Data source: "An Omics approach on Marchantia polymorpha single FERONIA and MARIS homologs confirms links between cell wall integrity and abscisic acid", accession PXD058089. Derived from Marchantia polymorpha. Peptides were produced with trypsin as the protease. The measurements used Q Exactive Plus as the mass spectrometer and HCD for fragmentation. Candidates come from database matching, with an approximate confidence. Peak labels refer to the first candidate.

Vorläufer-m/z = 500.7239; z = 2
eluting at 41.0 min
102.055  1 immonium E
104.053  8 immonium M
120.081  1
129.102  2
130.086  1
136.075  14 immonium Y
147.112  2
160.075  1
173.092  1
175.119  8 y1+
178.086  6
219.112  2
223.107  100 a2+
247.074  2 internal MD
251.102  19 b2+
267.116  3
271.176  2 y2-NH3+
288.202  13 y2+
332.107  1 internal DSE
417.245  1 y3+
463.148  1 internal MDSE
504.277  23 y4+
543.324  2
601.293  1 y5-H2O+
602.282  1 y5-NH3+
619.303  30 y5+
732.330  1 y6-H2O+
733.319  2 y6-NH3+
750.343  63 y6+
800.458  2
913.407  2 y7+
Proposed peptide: SYMDSEIR
Confidence: secure, 99%
Formula: C41H65N11O16S
Calculated monoisotopic mass: 999.4331 Da
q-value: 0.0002
Order not shown by the fragments: none